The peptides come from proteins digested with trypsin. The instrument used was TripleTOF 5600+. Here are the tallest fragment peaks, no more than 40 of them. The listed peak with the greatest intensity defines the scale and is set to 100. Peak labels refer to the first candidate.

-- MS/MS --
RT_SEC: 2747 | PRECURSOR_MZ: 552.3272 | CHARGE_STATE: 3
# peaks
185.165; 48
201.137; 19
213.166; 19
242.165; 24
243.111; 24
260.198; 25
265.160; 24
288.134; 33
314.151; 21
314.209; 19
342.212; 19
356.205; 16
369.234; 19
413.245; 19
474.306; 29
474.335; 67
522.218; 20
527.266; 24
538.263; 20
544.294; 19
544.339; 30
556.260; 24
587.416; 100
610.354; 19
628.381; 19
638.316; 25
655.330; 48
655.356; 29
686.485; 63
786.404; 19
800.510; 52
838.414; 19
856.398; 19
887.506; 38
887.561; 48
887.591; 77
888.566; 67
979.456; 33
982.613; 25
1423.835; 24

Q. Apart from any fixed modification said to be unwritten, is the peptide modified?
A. No modification to report.

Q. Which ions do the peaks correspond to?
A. 185.165 -> a2 | 243.111 -> int(NQ) | 260.198 -> y2 | 314.209 -> a3 | 413.245 -> b4 | 474.335 -> y4 | 587.416 -> y5 | 638.316 -> b6-17 | 655.330 -> b6 | 686.485 -> y6 | 800.510 -> y7 | 887.561 -> y8 | 982.613 -> y9-18

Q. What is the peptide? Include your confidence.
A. IVEANQLSNVITILK
Reliability: 99%
Alternative assignments: none

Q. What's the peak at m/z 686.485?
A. The identity of the m/z 686.485 peak is y6: the last 6 residues (VITILK), charge 1+.

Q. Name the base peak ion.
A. The peak at m/z 587.416 is y5: the last 5 residues (ITILK), charge 1+.